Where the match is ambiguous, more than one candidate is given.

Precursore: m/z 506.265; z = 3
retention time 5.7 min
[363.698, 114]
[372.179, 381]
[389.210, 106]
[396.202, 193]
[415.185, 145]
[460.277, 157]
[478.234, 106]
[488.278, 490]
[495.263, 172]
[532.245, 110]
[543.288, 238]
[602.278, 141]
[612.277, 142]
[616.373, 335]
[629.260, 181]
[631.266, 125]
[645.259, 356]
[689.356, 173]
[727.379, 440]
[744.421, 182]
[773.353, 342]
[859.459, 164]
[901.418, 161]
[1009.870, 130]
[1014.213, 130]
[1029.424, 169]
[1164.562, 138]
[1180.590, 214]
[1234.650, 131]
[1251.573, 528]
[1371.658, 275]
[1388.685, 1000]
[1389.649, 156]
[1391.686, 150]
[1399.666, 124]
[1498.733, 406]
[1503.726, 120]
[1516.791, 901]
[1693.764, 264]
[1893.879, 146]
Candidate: KHAGTYDQKVQGGK
Probability correct: 99%
Matched intensity: 34%
Bonds covered: 8 of 13
Protein: Tubulin polymerization-promoting protein (Tppp, Q7TQD2)
Location: 205-218
Species: Mus musculus
Fragment ions:
mz,ion
389.210,y4
488.278,y5 +V
616.373,y6 +K
859.459,y8 +DQ
1180.590,y11 +GTY
1388.685,y13 +HA
495.263,b5
773.353,b7 +YD
901.418,b8 +Q
1371.658,y13-NH3
478.234,b5-NH3

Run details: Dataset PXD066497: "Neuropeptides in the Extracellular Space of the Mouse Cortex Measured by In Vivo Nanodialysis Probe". The sample analysed here came from Mus musculus. Measurement was carried out with no protease digestion. Data acquired on timsTOF Pro.